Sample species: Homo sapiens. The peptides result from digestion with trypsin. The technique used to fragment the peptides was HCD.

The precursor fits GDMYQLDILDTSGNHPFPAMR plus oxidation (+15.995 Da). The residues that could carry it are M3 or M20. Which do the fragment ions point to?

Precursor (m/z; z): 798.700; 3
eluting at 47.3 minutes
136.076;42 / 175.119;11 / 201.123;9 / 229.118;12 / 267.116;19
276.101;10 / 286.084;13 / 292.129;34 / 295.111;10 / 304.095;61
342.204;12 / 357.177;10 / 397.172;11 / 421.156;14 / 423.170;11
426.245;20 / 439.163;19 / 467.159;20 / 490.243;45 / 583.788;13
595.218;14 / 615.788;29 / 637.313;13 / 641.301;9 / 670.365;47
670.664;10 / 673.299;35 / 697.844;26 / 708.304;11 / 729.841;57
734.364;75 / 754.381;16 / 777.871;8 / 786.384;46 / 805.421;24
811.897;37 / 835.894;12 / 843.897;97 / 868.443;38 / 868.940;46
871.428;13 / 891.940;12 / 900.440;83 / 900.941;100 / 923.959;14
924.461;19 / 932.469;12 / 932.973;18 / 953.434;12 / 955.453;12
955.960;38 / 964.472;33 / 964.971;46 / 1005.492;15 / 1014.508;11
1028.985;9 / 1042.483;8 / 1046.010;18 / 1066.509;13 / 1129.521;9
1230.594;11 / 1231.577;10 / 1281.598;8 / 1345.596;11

GDMYQLDILDTSGNHPFPAM(ox)R, modified at M20. Agreement with y6 at 734.364, y15(2+) at 843.897 and y16(2+) at 900.440 is found for M20 but not for M3.

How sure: 99%
Matched peaks:
136.076  Imm-Y
175.119  y1
201.123  internal LD-28
229.118  internal LD
267.116  internal MY-28
276.101  a3
286.084  b3-18
292.129  internal YQ
295.111  internal MY
304.095  b3
342.204  internal LDI
357.177  internal QLD
423.170  internal MYQ
426.245  y4-64
439.163  a4
467.159  b4
490.243  y4
583.788  y11-64(2+)
595.218  b5
615.788  y11(2+)
637.313  y5
641.301  y12-64(2+)
670.365  y6-64
673.299  y12(2+)
697.844  y13-64(2+)
708.304  b6
729.841  y13(2+)
734.364  y6
754.381  y14-64(2+)
777.871  y14-17(2+)
786.384  y14(2+)
811.897  y15-64(2+)
843.897  y15(2+)
868.443  y16-64(2+)
868.940  y16-64(2+) 13C
871.428  y7
900.440  y16(2+)
900.941  y16(2+) 13C
932.469  y17-64(2+)
932.973  y17-64(2+) 13C
955.453  y17-18(2+)
955.960  y17-17(2+)
964.472  y17(2+)
964.971  y17(2+) 13C
1042.483  y9
1046.010  y18(2+)
1129.521  y10
1281.598  y12-64
1345.596  y12